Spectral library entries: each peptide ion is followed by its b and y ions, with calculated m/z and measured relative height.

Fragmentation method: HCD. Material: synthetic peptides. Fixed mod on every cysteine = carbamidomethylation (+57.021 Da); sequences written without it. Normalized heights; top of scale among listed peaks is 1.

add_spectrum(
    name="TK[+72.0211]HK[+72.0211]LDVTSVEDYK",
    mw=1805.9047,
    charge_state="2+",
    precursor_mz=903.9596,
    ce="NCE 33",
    msms=[(310.18, 1.000, "y2"), (439.23, 0.770, "b3"), (1168.57, 0.664, "y10"), (753.38, 0.654, "y12^2"), (147.11, 0.482, "y1"), (639.35, 0.448, "b4"), (1055.49, 0.401, "y9"), (867.46, 0.377, "b6"), (1368.69, 0.368, "y11"), (554.25, 0.361, "y4"), (841.39, 0.338, "y7"), (966.53, 0.315, "b7"), (425.20, 0.303, "y3"), (302.17, 0.254, "b2"), (940.46, 0.226, "y8"), (740.35, 0.204, "y6"), (752.43, 0.202, "b5"), (653.31, 0.140, "y5"), (1505.75, 0.128, "y12"), (1497.74, 0.107, "b12"), (853.44, 0.106, "y13^2"), (1067.57, 0.098, "b8"), (483.77, 0.054, "b7^2"), (577.81, 0.045, "b9^2")]
)

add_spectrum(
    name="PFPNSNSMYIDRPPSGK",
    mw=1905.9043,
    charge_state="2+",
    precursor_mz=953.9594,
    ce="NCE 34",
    msms=[(831.90, 1.000, "y15^2"), (1032.55, 0.679, "y9"), (641.37, 0.547, "y6"), (869.48, 0.531, "y8"), (1163.59, 0.496, "y10"), (1662.79, 0.448, "y15"), (1250.62, 0.440, "y11"), (485.27, 0.403, "y5"), (1451.69, 0.401, "y13"), (756.40, 0.398, "y7"), (245.13, 0.315, "b2"), (1364.66, 0.287, "y12"), (1565.74, 0.183, "y14"), (905.43, 0.182, "y16^2"), (147.11, 0.053, "y1"), (388.22, 0.049, "y4")]
)

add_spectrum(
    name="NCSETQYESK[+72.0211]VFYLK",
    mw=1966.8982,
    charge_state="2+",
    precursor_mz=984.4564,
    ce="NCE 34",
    msms=[(570.33, 1.000, "y4"), (1248.65, 0.695, "y9"), (423.26, 0.623, "y3"), (260.20, 0.564, "y2"), (956.55, 0.541, "y7"), (1085.59, 0.537, "y8"), (669.40, 0.458, "y5"), (147.11, 0.408, "y1"), (1477.76, 0.312, "y11"), (869.51, 0.223, "y6"), (1376.71, 0.217, "y10"), (1693.83, 0.162, "y13"), (1606.80, 0.108, "y12")]
)

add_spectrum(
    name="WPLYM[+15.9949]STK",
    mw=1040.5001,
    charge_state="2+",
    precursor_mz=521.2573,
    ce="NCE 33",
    msms=[(855.43, 1.000, "y7"), (645.29, 0.568, "y5"), (428.22, 0.509, "y7^2"), (758.38, 0.395, "y6"), (147.11, 0.168, "y1"), (335.19, 0.137, "y3"), (482.23, 0.132, "y4"), (284.14, 0.067, "b2"), (397.22, 0.056, "b3"), (248.16, 0.051, "y2")]
)

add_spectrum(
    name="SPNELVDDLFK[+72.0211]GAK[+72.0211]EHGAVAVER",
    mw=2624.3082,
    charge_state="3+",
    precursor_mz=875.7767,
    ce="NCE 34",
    msms=[(1295.67, 1.000, "y12"), (175.12, 0.932, "y1"), (838.45, 0.623, "y8"), (428.18, 0.610, "b4"), (701.39, 0.552, "y7"), (993.50, 0.409, "y17^2"), (648.34, 0.378, "y12^2"), (1043.03, 0.373, "y18^2"), (1495.79, 0.359, "y13"), (967.50, 0.350, "y9"), (748.40, 0.328, "y13^2"), (1167.61, 0.322, "y10"), (185.09, 0.289, "b2"), (541.26, 0.270, "b5"), (1238.65, 0.266, "y11"), (821.93, 0.263, "y14^2"), (403.23, 0.257, "y3"), (474.27, 0.238, "y4"), (304.16, 0.223, "y2"), (644.37, 0.181, "y6"), (1099.58, 0.163, "y19^2"), (584.31, 0.158, "y10^2"), (573.34, 0.152, "y5"), (878.47, 0.129, "y15^2"), (640.33, 0.124, "b6"), (935.99, 0.124, "y16^2"), (351.20, 0.120, "y7^2"), (1642.85, 0.115, "y14"), (299.14, 0.110, "b3"), (755.36, 0.082, "b7")]
)

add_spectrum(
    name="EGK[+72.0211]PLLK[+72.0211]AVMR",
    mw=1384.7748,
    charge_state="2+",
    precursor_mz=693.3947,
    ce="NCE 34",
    msms=[(999.60, 1.000, "y8"), (387.19, 0.269, "b3"), (789.47, 0.186, "y6"), (676.38, 0.165, "y5"), (500.30, 0.138, "y8^2"), (476.26, 0.097, "y4"), (902.55, 0.091, "y7"), (175.12, 0.056, "y1"), (306.16, 0.037, "y2"), (405.23, 0.029, "y3"), (600.36, 0.021, "y9^2"), (395.24, 0.008, "y6^2"), (451.78, 0.007, "y7^2"), (710.41, 0.005, "b6"), (1199.72, 0.004, "y9"), (597.32, 0.004, "b5"), (187.07, 0.004, "b2")]
)

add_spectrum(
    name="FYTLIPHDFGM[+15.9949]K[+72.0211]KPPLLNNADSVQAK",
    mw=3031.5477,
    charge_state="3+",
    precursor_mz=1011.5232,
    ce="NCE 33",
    msms=[(1366.73, 1.000, "y13"), (412.19, 0.792, "b3"), (683.87, 0.504, "y13^2"), (311.14, 0.346, "b2"), (1198.11, 0.314, "y21^2"), (532.31, 0.234, "y5"), (147.11, 0.165, "y1"), (647.34, 0.121, "y6"), (218.15, 0.120, "y2")]
)

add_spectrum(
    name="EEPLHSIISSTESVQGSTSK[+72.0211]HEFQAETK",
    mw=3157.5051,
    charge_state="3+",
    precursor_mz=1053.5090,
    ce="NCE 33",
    msms=[(1521.72, 1.000, "y13"), (248.16, 0.850, "y2"), (989.47, 0.681, "y8"), (448.24, 0.656, "y4"), (919.49, 0.552, "b8"), (259.09, 0.512, "b2"), (1277.12, 0.506, "y23^2"), (852.41, 0.500, "y7"), (606.29, 0.452, "b5"), (693.32, 0.438, "b6"), (874.93, 0.401, "y15^2"), (1276.62, 0.397, "y10"), (1120.52, 0.384, "y20^2"), (147.11, 0.369, "y1"), (723.37, 0.362, "y6"), (495.24, 0.324, "y8^2"), (761.36, 0.310, "y13^2"), (689.34, 0.281, "y11^2"), (1637.80, 0.251, "b15"), (1649.78, 0.230, "y14"), (806.40, 0.227, "b7"), (1345.65, 0.212, "y24^2"), (1077.00, 0.207, "y19^2"), (576.30, 0.184, "y5")]
)

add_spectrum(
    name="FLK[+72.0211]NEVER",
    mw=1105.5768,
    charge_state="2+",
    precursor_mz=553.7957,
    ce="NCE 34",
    msms=[(846.43, 1.000, "y6"), (646.32, 0.602, "y5"), (175.12, 0.181, "y1"), (959.52, 0.168, "y7"), (532.27, 0.122, "y4"), (403.23, 0.103, "y3"), (461.28, 0.085, "b3"), (423.72, 0.077, "y6^2"), (261.16, 0.061, "b2"), (304.16, 0.060, "y2"), (480.26, 0.051, "y7^2"), (575.32, 0.010, "b4")]
)

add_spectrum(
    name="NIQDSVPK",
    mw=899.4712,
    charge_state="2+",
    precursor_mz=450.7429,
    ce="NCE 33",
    msms=[(244.17, 1.000, "y2"), (673.35, 0.345, "y6"), (545.29, 0.156, "y5"), (147.11, 0.113, "y1"), (430.27, 0.107, "y4"), (228.13, 0.104, "b2"), (657.32, 0.060, "b6"), (343.23, 0.044, "y3"), (786.44, 0.025, "y7"), (356.19, 0.021, "b3"), (393.72, 0.010, "y7^2"), (471.22, 0.008, "b4"), (337.18, 0.004, "y6^2")]
)

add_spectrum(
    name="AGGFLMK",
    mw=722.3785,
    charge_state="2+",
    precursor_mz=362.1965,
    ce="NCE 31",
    msms=[(652.35, 1.000, "y6"), (595.33, 0.459, "y5"), (129.07, 0.366, "b2"), (278.15, 0.260, "y2"), (147.11, 0.228, "y1"), (391.24, 0.152, "y3"), (538.31, 0.078, "y4"), (186.09, 0.048, "b3"), (333.16, 0.027, "b4"), (326.68, 0.021, "y6^2"), (298.17, 0.020, "y5^2"), (577.28, 0.016, "b6"), (446.24, 0.011, "b5"), (269.66, 0.001, "y4^2")]
)

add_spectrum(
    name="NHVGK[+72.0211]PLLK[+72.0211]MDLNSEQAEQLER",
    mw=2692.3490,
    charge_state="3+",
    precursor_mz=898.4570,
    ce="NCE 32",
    msms=[(608.32, 1.000, "b5"), (1089.52, 0.861, "y9"), (931.54, 0.746, "b8"), (175.12, 0.715, "y1"), (745.38, 0.602, "y6"), (545.30, 0.585, "y4"), (674.35, 0.501, "y5"), (873.44, 0.480, "y7"), (252.11, 0.438, "b2"), (818.45, 0.433, "b7"), (1203.56, 0.414, "y10"), (566.33, 0.413, "b9^2"), (351.18, 0.395, "b3"), (304.16, 0.370, "y2"), (417.25, 0.351, "y3"), (1131.65, 0.314, "b9"), (1002.49, 0.311, "y8"), (409.73, 0.275, "b7^2"), (353.19, 0.269, "b6^2"), (1377.72, 0.253, "b11"), (1431.67, 0.151, "y12"), (466.27, 0.139, "b8^2"), (689.36, 0.137, "b11^2"), (745.91, 0.121, "b12^2"), (1562.71, 0.118, "y13"), (1316.64, 0.109, "y11"), (1262.69, 0.099, "b10"), (881.92, 0.075, "y14^2"), (846.44, 0.070, "b14^2"), (304.66, 0.070, "b5^2"), (437.22, 0.066, "y7^2"), (408.20, 0.058, "b4"), (631.85, 0.051, "b10^2"), (705.37, 0.040, "b6"), (716.34, 0.033, "y12^2"), (1043.53, 0.032, "y17^2"), (1490.80, 0.030, "b12"), (781.86, 0.027, "y13^2"), (1762.83, 0.024, "y14"), (1604.85, 0.022, "b13"), (602.28, 0.020, "y10^2"), (1139.06, 0.015, "b19^2"), (1143.59, 0.006, "y18^2"), (176.09, 0.004, "b3^2")]
)

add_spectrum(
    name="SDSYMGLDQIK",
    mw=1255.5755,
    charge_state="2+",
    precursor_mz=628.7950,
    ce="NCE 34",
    msms=[(804.43, 1.000, "y7"), (673.39, 0.977, "y6"), (203.07, 0.524, "b2"), (290.10, 0.382, "b3"), (503.28, 0.284, "y4"), (1054.52, 0.242, "y9"), (967.49, 0.225, "y8"), (147.11, 0.198, "y1"), (260.20, 0.156, "y2"), (616.37, 0.139, "y5"), (388.26, 0.087, "y3")]
)

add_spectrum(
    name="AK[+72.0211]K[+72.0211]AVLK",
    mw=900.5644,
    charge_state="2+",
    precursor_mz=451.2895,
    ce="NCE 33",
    msms=[(630.42, 1.000, "y5"), (147.11, 0.513, "y1"), (272.16, 0.493, "b2"), (472.28, 0.392, "b3"), (260.20, 0.376, "y2"), (430.30, 0.312, "y4"), (415.77, 0.256, "y6^2"), (830.53, 0.214, "y6"), (359.27, 0.199, "y3"), (543.31, 0.183, "b4"), (642.38, 0.060, "b5"), (755.47, 0.007, "b6")]
)